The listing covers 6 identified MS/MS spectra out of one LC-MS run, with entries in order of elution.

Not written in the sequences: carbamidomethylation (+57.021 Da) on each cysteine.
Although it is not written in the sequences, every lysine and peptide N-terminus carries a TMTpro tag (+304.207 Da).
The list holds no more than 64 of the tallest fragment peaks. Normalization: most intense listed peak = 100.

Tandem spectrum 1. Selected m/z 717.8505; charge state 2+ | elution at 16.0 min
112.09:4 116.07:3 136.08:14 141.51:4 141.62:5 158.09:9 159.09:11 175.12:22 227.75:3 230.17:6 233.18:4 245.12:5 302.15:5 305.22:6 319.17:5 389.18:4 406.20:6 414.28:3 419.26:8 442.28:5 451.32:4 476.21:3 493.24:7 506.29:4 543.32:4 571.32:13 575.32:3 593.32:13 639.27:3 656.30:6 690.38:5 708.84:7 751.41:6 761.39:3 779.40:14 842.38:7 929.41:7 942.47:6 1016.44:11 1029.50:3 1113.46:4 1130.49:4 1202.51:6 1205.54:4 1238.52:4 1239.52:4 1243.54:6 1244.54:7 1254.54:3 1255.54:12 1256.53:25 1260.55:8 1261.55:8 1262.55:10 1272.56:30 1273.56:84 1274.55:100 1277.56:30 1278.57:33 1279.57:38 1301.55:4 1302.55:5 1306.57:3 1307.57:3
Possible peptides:
  NSSWYSSGSR | confident
Modifications: only the fixed ones
Precursor error: +0.3 ppm
Ions assigned: 175.12 [y1 +R]; 319.17 [y3 +GS]; 406.20 [y4 +S]; 493.24 [y5 +S]; 656.30 [y6 +Y]; 842.38 [y7 +W]; 929.41 [y8 +S]; 1016.44 [y9 +S]; 419.26 [b1 +N]; 506.29 [b2 +S]; 593.32 [b3 +S]; 779.40 [b4 +W]; 942.47 [b5 +Y]; 1029.50 [b6 +S]; 158.09 [y1-NH3]; 245.12 [y2-NH3]; 302.15 [y3-NH3]; 389.18 [y4-NH3]; 476.21 [y5-NH3]; 639.27 [y6-NH3]; 575.32 [b3-H2O]; 761.39 [b4-H2O]; 751.41 [a4]; 708.84 [precursor-H2O^2+]; 112.09 [imm R-NH3]; 136.08 [imm Y]; 159.09 [imm W]; 305.22 [whole tag]

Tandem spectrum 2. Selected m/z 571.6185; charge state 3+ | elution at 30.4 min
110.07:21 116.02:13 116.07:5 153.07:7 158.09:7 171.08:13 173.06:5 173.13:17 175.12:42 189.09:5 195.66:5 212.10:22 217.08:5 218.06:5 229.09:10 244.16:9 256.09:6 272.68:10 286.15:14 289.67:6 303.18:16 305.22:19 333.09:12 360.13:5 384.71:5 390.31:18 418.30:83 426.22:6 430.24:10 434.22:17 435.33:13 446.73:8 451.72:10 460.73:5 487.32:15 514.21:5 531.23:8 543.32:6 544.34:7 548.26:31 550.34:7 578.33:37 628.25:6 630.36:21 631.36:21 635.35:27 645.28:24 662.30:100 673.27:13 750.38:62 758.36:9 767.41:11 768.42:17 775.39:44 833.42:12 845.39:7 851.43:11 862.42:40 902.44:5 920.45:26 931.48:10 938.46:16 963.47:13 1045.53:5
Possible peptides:
  LCGDTSLNNMQR | confident
Modifications: only the fixed ones
Precursor error: +1.8 ppm
Ions assigned: 175.12 [y1 +R]; 303.18 [y2 +Q]; 434.22 [y3 +M]; 548.26 [y4 +N]; 662.30 [y5 +N]; 775.39 [y6 +L]; 862.42 [y7 +S]; 963.47 [y8 +T]; 418.30 [b1 +L]; 578.33 [b2 +C]; 635.35 [b3 +G]; 750.38 [b4 +D]; 851.43 [b5 +T]; 938.46 [b6 +S]; 158.09 [y1-NH3]; 286.15 [y2-NH3]; 531.23 [y4-NH3]; 645.28 [y5-NH3]; 758.36 [y6-NH3]; 845.39 [y7-NH3]; 833.42 [b5-H2O]; 920.45 [b6-H2O]; 390.31 [a1]; 550.34 [a2]; 171.08 [int. TS-H2O]; 173.06 [int. GD]; 189.09 [int. TS]; 217.08 [int. DT]; 218.06 [int. CG]; 229.09 [int. NN]; 333.09 [int. CGD]; 360.13 [int. NNM]; 305.22 [whole tag]

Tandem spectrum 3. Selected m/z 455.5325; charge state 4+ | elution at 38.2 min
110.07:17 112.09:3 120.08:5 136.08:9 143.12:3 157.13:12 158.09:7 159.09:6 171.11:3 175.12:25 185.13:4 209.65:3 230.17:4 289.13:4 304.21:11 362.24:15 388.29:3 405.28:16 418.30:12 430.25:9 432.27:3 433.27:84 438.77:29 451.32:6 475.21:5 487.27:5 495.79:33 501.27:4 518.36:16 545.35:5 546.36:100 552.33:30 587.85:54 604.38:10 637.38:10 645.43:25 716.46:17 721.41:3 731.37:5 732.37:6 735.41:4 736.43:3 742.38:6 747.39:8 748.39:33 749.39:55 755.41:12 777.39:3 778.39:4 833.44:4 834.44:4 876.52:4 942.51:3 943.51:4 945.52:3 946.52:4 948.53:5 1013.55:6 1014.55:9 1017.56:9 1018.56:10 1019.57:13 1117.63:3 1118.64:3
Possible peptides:
  GALVAINPGDRK | confident
Modifications: only the fixed ones
Precursor error: +2.0 ppm
Ions assigned: 451.32 [y1 +K]; 304.21 [y2^2+ +R]; 876.52 [y5 +PGD]; 438.77 [y5^2+]; 495.79 [y6^2+ +N]; 552.33 [y7^2+ +I]; 587.85 [y8^2+ +A]; 637.38 [y9^2+ +V]; 362.24 [b1 +G]; 433.27 [b2 +A]; 546.36 [b3 +L]; 645.43 [b4 +V]; 716.46 [b5 +A]; 430.25 [y5-NH3^2+]; 487.27 [y6-NH3^2+]; 405.28 [a2]; 518.36 [a3]; 143.12 [int. VA-CO]; 157.13 [int. AL-CO]; 171.11 [int. VA]; 185.13 [int. AL]; 112.09 [imm R-NH3]

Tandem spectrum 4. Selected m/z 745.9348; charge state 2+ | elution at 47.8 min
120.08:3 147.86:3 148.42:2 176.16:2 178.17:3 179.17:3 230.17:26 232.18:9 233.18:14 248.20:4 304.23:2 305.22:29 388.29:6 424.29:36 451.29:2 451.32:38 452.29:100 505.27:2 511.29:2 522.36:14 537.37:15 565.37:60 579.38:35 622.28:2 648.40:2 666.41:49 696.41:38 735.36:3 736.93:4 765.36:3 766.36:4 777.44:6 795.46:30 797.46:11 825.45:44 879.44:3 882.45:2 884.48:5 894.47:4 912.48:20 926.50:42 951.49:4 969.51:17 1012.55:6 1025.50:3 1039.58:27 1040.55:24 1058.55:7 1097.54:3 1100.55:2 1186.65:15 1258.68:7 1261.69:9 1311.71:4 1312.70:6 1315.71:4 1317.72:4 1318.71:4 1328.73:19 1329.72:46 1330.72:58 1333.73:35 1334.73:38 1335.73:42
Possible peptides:
  FIMESGAK | confident
Modifications: only the fixed ones
Precursor error: +6.1 ppm
Ions assigned: 451.32 [y1 +K]; 522.36 [y2 +A]; 579.38 [y3 +G]; 666.41 [y4 +S]; 795.46 [y5 +E]; 926.50 [y6 +M]; 1039.58 [y7 +I]; 452.29 [b1 +F]; 565.37 [b2 +I]; 696.41 [b3 +M]; 825.45 [b4 +E]; 912.48 [b5 +S]; 969.51 [b6 +G]; 1040.55 [b7 +A]; 648.40 [y4-H2O]; 777.44 [y5-H2O]; 511.29 [y7-H2O^2+]; 894.47 [b5-H2O]; 951.49 [b6-H2O]; 424.29 [a1]; 537.37 [a2]; 797.46 [a4]; 884.48 [a5]; 1012.55 [a7]; 736.93 [precursor-H2O^2+]; 120.08 [imm F]; 305.22 [whole tag]

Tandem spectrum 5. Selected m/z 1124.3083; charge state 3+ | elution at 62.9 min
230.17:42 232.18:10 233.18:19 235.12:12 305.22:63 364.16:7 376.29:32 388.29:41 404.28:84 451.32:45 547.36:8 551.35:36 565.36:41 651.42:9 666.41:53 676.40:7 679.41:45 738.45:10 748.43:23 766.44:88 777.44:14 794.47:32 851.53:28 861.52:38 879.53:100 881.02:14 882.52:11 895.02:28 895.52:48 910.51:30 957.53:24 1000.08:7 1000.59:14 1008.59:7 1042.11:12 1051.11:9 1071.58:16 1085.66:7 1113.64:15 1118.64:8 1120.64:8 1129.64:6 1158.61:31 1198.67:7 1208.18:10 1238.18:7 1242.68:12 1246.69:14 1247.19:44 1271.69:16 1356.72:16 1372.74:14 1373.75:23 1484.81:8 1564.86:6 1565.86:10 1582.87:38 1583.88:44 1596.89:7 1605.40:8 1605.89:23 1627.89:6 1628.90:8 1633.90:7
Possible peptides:
  VFQSLPHENKPLTLSNYQTNK | confident
Modifications: only the fixed ones
Precursor error: +4.9 ppm
Ions assigned: 451.32 [y1 +K]; 565.36 [y2 +N]; 666.41 [y3 +T]; 794.47 [y4 +Q]; 957.53 [y5 +Y]; 1071.58 [y6 +N]; 1158.61 [y7 +S]; 1271.69 [y8 +L]; 1372.74 [y9 +T]; 1582.87 [y11 +PL]; 1129.64 [y14^2+ +ENK]; 1246.69 [y16^2+ +PH]; 404.28 [b1 +V]; 551.35 [b2 +F]; 679.41 [b3 +Q]; 766.44 [b4 +S]; 879.53 [b5 +L]; 1113.64 [b7 +PH]; 1242.68 [b8 +E]; 1356.72 [b9 +N]; 895.02 [b10^2+ +K]; 1000.08 [b12^2+ +PL]; 547.36 [y2-H2O]; 777.44 [y4-NH3]; 1564.86 [y11-H2O]; 1565.86 [y11-NH3]; 1120.64 [y14-H2O^2+]; 1238.18 [y16-NH3^2+]; 748.43 [b4-H2O]; 861.52 [b5-H2O]; 1042.11 [b13-NH3^2+]; 376.29 [a1]; 651.42 [a3]; 738.45 [a4]; 851.53 [a5]; 1118.64 [precursor-NH3^3+]; 235.12 [int. PH]; 364.16 [int. PHE]; 676.40 [int. ENK]; 910.51 [int. PHENK]; 305.22 [whole tag]; 895.52 [b10^2+ iso1]; 1000.59 [b12^2+ iso1]; 1583.88 [y11 iso1]

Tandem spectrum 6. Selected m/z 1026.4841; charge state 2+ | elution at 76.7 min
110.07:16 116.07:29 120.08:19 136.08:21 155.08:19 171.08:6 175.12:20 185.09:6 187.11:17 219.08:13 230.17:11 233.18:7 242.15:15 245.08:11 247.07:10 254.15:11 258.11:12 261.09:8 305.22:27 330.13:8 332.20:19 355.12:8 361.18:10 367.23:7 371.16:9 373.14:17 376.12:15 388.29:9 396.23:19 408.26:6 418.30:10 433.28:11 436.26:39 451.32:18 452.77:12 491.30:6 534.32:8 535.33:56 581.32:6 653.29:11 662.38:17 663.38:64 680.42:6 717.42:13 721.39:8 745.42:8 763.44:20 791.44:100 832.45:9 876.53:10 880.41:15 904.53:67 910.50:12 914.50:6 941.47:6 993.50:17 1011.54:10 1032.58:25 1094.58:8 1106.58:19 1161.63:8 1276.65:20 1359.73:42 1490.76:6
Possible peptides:
  MVQQLQEDVDMEDAP | confident
Modifications: only the fixed ones
Precursor error: +1.2 ppm
Ions assigned: 116.07 [y1 +P]; 187.11 [y2 +A]; 436.26 [b1 +M]; 535.33 [b2 +V]; 663.38 [b3 +Q]; 791.44 [b4 +Q]; 904.53 [b5 +L]; 1032.58 [b6 +Q]; 1161.63 [b7 +E]; 1276.65 [b8 +D]; 1490.76 [b10 +VD]; 408.26 [a1]; 876.53 [a5]; 330.13 [int. DVD]; 355.12 [int. QED-H2O]; 373.14 [int. QED]; 376.12 [int. DME]; 305.22 [whole tag]

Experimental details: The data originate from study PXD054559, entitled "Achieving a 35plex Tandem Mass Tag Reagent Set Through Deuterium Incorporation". The sample was taken from Homo sapiens. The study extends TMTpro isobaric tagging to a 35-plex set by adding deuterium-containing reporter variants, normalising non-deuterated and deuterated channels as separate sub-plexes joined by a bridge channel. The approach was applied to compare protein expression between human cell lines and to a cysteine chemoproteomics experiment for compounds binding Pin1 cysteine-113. Sample conditions: material: cells. The protease used was trypsin. The technique used to fragment the peptides was HCD.